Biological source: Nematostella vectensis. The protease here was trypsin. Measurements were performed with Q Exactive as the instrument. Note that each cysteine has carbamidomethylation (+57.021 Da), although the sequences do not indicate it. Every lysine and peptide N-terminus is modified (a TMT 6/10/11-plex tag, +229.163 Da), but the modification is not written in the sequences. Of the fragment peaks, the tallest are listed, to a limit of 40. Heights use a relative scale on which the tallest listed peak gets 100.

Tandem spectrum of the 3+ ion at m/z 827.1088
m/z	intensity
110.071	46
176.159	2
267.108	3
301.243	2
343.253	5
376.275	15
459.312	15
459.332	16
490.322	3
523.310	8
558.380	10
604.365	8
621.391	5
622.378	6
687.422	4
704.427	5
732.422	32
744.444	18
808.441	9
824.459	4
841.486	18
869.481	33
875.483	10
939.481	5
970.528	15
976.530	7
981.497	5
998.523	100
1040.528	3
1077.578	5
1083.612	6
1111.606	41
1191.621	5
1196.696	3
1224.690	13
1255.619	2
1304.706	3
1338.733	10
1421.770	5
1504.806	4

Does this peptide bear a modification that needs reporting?
Yes, the following: oxidation on M16.

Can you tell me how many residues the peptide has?
Length: 17 residues.

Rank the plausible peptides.
LFNQHELLNTTMGEVM[Oxidation]K, high

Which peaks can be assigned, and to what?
{"110.071": "immonium H", "267.108": "int HE", "343.253": "b1", "376.275": "y1", "459.312": "y2-CH4SO", "490.322": "b2", "523.310": "y2", "558.380": "y3-CH4SO", "604.365": "b3", "622.378": "y3", "687.422": "y4-CH4SO", "704.427": "a4", "732.422": "b4", "744.444": "y5-CH4SO", "808.441": "y5", "841.486": "a5", "869.481": "b5", "875.483": "y6-CH4SO", "939.481": "y6", "970.528": "a6", "976.530": "y7-CH4SO", "981.497": "b6-NH3", "998.523": "b6", "1040.528": "y7", "1077.578": "y8-CH4SO", "1083.612": "a7", "1111.606": "b7", "1191.621": "y9-CH4SO", "1196.696": "a8", "1224.690": "b8", "1255.619": "y9", "1304.706": "y10-CH4SO", "1338.733": "b9", "1421.770": "b10-H2O"}